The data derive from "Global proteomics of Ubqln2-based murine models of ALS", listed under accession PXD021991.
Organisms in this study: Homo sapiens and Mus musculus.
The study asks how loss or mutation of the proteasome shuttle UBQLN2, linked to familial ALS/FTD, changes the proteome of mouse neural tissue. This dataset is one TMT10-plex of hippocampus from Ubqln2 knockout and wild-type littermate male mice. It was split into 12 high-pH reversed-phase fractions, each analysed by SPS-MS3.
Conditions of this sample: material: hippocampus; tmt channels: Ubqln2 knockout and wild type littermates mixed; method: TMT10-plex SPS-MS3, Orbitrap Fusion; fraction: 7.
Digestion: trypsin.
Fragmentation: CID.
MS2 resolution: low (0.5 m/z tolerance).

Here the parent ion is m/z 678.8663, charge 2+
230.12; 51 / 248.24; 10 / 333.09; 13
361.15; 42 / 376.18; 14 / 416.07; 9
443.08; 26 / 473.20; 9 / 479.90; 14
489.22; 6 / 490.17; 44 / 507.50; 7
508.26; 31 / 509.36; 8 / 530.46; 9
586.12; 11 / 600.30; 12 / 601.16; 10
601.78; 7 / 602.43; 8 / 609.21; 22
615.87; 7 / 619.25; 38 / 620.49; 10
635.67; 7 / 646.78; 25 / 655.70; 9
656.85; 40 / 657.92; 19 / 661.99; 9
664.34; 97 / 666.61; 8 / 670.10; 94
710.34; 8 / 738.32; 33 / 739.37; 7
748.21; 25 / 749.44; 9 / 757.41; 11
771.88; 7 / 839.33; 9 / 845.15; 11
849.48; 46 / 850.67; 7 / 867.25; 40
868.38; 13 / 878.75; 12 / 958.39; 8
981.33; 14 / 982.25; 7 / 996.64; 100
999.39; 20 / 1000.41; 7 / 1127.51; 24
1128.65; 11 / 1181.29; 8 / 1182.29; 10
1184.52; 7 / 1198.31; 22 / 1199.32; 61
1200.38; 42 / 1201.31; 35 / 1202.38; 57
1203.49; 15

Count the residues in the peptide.
Peptide length = 7 residues.

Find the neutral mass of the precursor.
1355.718 Da, which is the difference m/z − 1.00728 multiplied by 2.

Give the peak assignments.
ion	m/z
y1	376.18
y2	490.17
y3	619.25
y4	748.21
y5	849.48
y6	996.64
b1	361.15
b2	508.26
b3	609.21
b4	738.32
b5	867.25
b6	981.33
y2-NH3	473.20
a1	333.09
a4	710.34
a5	839.33
parent-H2O++	670.10
b2 iso1	509.36
b4 iso1	739.37
y5 iso1	850.67
b5 iso1	868.38
b6 iso1	982.25

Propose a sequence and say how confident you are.
- (+229.16)-MFTEENK(+229.16), probability 99%

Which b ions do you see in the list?
b1, b2, b3, b4, b5 and b6.

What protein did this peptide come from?
Geranylgeranyl pyrophosphate synthase (Ggps1, Q9WTN0, Mus musculus), residues 294 to 300.